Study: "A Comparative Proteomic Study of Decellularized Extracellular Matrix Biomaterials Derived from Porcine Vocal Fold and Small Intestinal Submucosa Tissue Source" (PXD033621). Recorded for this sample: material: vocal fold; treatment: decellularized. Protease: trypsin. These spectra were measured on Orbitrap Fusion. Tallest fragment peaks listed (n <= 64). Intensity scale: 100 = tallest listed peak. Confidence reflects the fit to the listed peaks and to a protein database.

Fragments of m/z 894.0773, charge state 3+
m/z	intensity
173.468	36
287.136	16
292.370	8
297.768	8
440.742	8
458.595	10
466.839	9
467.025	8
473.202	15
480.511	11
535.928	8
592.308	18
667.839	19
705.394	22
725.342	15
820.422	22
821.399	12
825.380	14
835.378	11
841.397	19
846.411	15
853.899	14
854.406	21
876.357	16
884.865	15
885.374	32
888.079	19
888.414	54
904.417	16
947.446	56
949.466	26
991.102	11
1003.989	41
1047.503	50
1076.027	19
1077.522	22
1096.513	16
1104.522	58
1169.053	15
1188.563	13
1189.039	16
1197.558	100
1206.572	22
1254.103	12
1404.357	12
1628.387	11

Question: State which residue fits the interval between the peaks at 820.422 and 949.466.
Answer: The spacing comes out at 129.044. That corresponds to glutamate (E), residue mass 129.043.

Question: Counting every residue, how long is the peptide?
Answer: 24 residues long.

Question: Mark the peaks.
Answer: 592.308 y5, 705.394 y6 +I, 820.422 y7 +D, 949.466 y8 +E, 1077.522 y9 +Q, 1206.572 y10 +E, 667.839 y11++ +K, 725.342 y12++ +D, 846.411 y14++ +EL, 947.446 y16++ +SD, 1003.989 y17++ +L, 1047.503 y18++ +S, 1104.522 y19++ +N, 1169.053 y20++ +E, 1197.558 y21++ +G, 841.397 y22+++ +Q, 287.136 b3 +TGQ, 473.202 b5 +GE, 1188.563 y10-H2O, 1189.039 y21-NH3++, 888.079 precursor-H2O+++, 888.414 precursor-NH3+++

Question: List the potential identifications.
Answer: TGQGENSLSDELDKEQEDITNTTR (very high, 99%)